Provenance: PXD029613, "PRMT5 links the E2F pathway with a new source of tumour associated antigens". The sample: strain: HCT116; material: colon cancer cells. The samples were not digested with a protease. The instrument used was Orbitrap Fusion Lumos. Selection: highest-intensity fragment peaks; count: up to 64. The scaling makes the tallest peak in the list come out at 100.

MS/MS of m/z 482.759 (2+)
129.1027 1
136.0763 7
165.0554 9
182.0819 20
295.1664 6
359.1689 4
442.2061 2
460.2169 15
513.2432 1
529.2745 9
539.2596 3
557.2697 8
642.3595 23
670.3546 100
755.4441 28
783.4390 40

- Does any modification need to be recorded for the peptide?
  No, none.

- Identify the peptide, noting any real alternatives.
  1) RSDTPLIY [0.99]

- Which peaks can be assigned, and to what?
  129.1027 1 none
136.0763 7 Imm-Y
165.0554 9 none
182.0819 20 y(1)
295.1664 6 y(2)
359.1689 4 b(3)
442.2061 2 b(4)-H2O
460.2169 15 b(4)
513.2432 1 none
529.2745 9 a(5)
539.2596 3 b(5)-H2O
557.2697 8 b(5)
642.3595 23 a(6)
670.3546 100 b(6)
755.4441 28 a(7)
783.4390 40 b(7)

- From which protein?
  Isoleucine--tRNA ligase, cytoplasmic (IARS1, P41252), residues 402 to 409.

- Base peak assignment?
  Peak at m/z 670.3546, assigned b(6): the first 6 residues (RSDTPL), charge 1+.